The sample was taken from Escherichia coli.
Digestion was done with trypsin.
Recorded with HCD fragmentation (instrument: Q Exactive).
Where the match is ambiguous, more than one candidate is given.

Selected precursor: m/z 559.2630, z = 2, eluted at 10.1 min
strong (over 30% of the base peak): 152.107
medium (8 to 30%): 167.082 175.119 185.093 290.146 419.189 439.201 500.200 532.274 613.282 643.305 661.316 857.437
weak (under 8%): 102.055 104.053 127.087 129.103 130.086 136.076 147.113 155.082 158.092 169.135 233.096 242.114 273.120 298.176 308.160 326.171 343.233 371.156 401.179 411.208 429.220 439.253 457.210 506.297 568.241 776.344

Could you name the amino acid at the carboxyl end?
R = arginine.

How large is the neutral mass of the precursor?
The neutral mass is 1116.511 Da, from (m/z − 1.00728) × 2.

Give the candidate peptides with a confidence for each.
EMK[Crotonyl]ELEDR
How sure: 99%
Other possibilities: nothing close

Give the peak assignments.
a1 (102.055); imm(M) (104.053); y1-NH3 (158.092); y1 (175.119); a2 (233.096); y2-NH3 (273.120); y2 (290.146); internal-K[Crotonyl]E-CO (298.176); internal-K[Crotonyl]E-H2O (308.160); internal-K[Crotonyl]E (326.171); y3-H2O (401.179); y3 (419.189); y6++ (429.220); b3-H2O (439.201); internal-K[Crotonyl]EL (439.253); b3 (457.210); y4 (532.274); b4-H2O (568.241); y5-H2O (643.305); y5 (661.316); y6 (857.437)

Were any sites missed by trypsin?
There are none.